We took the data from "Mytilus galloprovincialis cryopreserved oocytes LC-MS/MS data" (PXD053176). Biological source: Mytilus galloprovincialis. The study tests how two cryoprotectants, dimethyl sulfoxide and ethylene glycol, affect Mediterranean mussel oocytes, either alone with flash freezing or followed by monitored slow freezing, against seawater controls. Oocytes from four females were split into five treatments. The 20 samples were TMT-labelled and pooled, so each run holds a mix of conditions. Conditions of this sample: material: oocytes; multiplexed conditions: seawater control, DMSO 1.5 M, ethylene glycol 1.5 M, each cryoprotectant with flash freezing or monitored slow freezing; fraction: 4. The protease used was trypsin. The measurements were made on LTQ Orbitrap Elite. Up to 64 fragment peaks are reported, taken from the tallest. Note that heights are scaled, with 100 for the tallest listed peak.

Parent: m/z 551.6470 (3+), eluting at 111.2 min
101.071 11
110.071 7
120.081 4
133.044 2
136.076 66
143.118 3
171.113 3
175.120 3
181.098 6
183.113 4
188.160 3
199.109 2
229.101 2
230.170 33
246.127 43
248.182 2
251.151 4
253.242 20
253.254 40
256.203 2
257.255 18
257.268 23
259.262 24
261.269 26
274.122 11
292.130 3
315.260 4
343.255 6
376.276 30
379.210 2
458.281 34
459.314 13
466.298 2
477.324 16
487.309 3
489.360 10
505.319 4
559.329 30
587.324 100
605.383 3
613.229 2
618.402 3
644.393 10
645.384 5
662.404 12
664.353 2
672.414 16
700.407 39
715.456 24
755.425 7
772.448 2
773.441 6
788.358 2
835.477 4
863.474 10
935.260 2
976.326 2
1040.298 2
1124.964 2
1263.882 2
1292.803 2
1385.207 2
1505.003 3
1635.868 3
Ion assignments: 376.276 [y1], 477.324 [y2], 605.383 [y3], 662.404 [y4], 343.255 [b1], 458.281 [b2], 587.324 [b3], 700.407 [b4], 863.474 [b5], 459.314 [y2-18], 644.393 [y4-18], 645.384 [y4-17], 772.448 [y5-18], 773.441 [y5-17], 315.260 [a1], 559.329 [a3], 672.414 [a4], 835.477 [a5], 292.130 [int YQ], 101.071 [imm(Q)], 136.076 [imm(Y)], 230.170 [cleaved tag]
Best candidate: (+229.16)-LDEIYQGQTK(+229.16)
Estimated probability: 0.99
Also possible: none found
Elemental formula: C68[13C]8H123N15[15N]2O23
Calculated monoisotopic mass: 1651.9187 Da
Mass error: +0.3 ppm
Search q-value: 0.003
Measured neutral mass: 1651.919 Da
Order not fixed by the main ion series: none